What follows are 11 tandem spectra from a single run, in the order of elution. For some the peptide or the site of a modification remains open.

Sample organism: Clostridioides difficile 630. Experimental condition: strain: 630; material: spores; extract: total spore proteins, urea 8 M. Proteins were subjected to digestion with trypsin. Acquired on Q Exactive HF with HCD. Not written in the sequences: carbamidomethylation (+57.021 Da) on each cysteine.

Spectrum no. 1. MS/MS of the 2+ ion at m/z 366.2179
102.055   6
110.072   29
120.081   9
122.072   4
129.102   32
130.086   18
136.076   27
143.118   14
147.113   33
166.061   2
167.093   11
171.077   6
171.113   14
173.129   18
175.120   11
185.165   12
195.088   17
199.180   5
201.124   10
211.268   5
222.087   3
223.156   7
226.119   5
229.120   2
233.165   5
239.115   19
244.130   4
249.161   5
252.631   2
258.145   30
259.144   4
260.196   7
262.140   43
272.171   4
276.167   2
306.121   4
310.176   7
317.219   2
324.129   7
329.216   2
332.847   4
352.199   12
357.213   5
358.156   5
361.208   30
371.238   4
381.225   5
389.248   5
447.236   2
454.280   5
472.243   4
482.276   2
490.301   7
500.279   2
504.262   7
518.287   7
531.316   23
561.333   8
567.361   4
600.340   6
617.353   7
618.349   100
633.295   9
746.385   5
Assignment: ISGIVDK 95%
PTMs: none
Precursor mass error: -1.7 ppm
Peak annotations: 129.102 [y1-18]; 130.086 [y1-17]; 143.118 [internal GI-28]; 147.113 [y1]; 171.113 [internal GI]; 173.129 [a2]; 201.124 [b2]; 244.130 [y2-18]; 258.145 [b3]; 262.140 [y2]; 357.213 [precursor-18^2]; 361.208 [y3]; 531.316 [y5]; 600.340 [y6-18]; 618.349 [y6]

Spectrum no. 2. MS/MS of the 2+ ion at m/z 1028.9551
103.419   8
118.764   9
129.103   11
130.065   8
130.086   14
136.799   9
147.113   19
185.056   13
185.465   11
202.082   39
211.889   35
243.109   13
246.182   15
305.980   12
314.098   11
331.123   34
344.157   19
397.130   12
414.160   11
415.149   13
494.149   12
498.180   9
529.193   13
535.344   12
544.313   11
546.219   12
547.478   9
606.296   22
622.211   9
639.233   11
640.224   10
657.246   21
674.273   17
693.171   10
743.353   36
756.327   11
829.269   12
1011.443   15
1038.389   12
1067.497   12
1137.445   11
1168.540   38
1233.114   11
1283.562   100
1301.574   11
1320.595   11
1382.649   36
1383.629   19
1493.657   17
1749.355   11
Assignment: unassigned

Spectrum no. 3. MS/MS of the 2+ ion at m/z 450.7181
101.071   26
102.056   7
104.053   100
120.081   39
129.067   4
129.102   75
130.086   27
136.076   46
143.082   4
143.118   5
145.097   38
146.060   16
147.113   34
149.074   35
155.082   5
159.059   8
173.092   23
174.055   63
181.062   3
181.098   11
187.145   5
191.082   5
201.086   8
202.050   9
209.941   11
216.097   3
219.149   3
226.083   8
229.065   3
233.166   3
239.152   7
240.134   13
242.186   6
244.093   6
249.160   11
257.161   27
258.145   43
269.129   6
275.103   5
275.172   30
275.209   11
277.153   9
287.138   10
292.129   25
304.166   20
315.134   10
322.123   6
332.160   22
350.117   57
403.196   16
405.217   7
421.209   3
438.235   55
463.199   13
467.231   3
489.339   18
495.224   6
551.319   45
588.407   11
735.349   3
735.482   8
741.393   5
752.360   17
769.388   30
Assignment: MSMLGFSK 35%
Peak annotations: 104.053 [immonium M]; 120.081 [immonium F]; 129.102 [y1-18]; 130.086 [y1-17]; 147.113 [y1]; 191.082 [a2]; 292.129 [internal GFS]; 322.123 [a3]; 350.117 [b3]; 421.209 [y4-17]; 438.235 [y4]; 463.199 [b4]; 551.319 [y5]; 752.360 [y7-17]; 769.388 [y7]

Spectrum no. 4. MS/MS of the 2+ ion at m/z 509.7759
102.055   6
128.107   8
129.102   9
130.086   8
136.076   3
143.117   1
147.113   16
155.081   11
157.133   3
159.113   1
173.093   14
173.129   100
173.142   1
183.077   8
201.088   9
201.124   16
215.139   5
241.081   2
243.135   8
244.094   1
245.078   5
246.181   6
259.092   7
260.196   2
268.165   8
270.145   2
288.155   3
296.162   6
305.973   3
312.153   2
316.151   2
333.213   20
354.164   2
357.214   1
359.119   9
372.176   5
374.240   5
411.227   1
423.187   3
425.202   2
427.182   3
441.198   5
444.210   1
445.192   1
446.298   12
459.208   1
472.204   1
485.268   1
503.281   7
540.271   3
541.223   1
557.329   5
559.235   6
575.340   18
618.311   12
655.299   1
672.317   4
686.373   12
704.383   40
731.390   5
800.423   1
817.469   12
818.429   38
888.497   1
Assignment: SISIDENIK 99%
PTMs: none
Precursor mass error: +2.9 ppm
Peak annotations: 102.055 [immonium E]; 129.102 [y1-18]; 130.086 [y1-17]; 147.113 [y1]; 173.129 [a2]; 201.124 [b2]; 244.094 [internal EN]; 245.078 [internal DE]; 260.196 [y2]; 270.145 [b3-18]; 288.155 [b3]; 316.151 [internal SID]; 357.214 [y3-17]; 359.119 [internal DEN]; 374.240 [y3]; 445.192 [internal SIDE]; 472.204 [internal IDEN]; 485.268 [y4-18]; 503.281 [y4]; 618.311 [y5]; 731.390 [y6]; 800.423 [y7-18]; 818.429 [y7]

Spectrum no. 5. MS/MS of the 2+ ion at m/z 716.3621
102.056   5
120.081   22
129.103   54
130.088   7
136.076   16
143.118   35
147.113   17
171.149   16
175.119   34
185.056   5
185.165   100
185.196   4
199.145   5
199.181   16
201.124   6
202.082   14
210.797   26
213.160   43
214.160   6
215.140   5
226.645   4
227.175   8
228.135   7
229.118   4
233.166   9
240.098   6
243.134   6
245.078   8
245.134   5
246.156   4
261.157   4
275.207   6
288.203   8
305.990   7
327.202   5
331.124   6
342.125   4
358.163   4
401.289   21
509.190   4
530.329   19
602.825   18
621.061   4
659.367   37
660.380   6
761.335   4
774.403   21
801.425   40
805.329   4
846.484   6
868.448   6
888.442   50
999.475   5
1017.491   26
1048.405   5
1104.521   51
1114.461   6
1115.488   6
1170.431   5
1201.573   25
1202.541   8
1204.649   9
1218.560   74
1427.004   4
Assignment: none found

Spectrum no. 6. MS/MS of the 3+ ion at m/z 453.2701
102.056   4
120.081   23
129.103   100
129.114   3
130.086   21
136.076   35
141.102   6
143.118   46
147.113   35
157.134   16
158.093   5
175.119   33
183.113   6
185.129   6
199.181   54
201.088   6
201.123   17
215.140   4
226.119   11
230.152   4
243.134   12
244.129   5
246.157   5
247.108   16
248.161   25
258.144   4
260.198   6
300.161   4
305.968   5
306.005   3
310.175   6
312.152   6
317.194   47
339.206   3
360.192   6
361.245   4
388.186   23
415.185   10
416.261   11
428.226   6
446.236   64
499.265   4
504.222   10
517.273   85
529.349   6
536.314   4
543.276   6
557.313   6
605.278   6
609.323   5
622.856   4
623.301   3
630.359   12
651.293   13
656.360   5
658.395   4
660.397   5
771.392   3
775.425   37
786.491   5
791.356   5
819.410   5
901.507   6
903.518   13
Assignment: LIEVKDGELITK 95%
PTMs: none
Precursor mass error: +1.5 ppm
Peak annotations: 102.056 [immonium E]; 129.103 [y1-18]; 130.086 [y1-17]; 147.113 [y1]; 199.181 [a2]; 230.152 [y2-18]; 248.161 [y2]; 361.245 [y3]; 415.185 [internal DGEL]; 557.313 [y10-18^2]; 622.856 [y11^2]; 660.397 [y6]; 775.425 [y7]; 903.518 [y8]

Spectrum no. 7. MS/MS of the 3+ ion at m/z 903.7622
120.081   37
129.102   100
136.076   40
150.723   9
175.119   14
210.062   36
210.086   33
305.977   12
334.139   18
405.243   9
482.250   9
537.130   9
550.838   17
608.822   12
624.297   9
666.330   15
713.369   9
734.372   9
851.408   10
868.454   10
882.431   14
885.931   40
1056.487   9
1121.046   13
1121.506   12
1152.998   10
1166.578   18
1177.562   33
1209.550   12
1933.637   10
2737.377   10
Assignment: KYIEM[Oxidation]EEPNLDDNISDVDRLER 90%
PTMs: oxidation on M5
Precursor mass error: +1.8 ppm
Peak annotations: 136.076 [immonium Y]; 175.119 [y1]; 405.243 [b3]; 608.822 [y10^2]; 666.330 [y11^2]; 882.431 [precursor-64^3]; 885.931 [y15^2]; 1152.998 [y19^2]; 1177.562 [y20-64^2]; 1209.550 [y20^2]

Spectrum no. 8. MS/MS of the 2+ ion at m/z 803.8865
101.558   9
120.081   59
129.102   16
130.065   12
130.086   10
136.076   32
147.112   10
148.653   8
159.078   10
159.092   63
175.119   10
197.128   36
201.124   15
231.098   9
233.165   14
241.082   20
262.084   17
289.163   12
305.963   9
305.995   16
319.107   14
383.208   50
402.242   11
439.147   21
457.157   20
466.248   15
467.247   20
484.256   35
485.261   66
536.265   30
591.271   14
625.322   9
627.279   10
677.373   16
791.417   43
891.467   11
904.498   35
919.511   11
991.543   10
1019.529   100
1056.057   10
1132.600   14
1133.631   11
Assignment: EEDTIDLNQFLNR 99%
PTMs: none
Precursor mass error: -3.1 ppm
Peak annotations: 120.081 [immonium F]; 175.119 [y1]; 231.098 [a2]; 241.082 [b2-18]; 289.163 [y2]; 402.242 [y3]; 457.157 [b4-18]; 677.373 [y5]; 791.417 [y6]; 904.498 [y7]; 1019.529 [y8]; 1132.600 [y9]

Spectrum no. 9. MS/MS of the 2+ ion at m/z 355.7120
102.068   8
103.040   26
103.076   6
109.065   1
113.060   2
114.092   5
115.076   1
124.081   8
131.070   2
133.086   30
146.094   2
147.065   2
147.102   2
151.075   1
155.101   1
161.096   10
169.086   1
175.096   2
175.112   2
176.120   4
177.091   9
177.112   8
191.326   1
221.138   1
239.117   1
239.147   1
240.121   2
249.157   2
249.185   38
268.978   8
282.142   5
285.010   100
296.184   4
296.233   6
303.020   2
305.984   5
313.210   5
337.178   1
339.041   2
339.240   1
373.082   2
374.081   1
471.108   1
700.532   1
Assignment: no peptide assigned

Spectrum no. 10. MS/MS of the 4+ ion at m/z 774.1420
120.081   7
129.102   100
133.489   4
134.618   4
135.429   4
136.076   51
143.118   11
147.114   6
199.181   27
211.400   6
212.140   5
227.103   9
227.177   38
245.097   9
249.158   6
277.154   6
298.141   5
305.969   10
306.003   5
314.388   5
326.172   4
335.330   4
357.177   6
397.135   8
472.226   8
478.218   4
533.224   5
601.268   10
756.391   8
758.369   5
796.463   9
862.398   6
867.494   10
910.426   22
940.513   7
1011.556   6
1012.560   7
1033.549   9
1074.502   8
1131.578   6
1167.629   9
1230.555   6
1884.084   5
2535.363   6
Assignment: none found

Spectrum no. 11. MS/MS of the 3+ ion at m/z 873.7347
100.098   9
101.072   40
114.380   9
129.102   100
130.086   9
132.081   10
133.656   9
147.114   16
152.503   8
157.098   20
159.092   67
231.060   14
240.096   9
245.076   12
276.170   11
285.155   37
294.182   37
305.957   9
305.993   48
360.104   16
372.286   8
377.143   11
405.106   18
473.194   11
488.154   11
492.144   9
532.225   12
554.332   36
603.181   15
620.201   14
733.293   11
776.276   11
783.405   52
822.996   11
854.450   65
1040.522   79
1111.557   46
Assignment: none found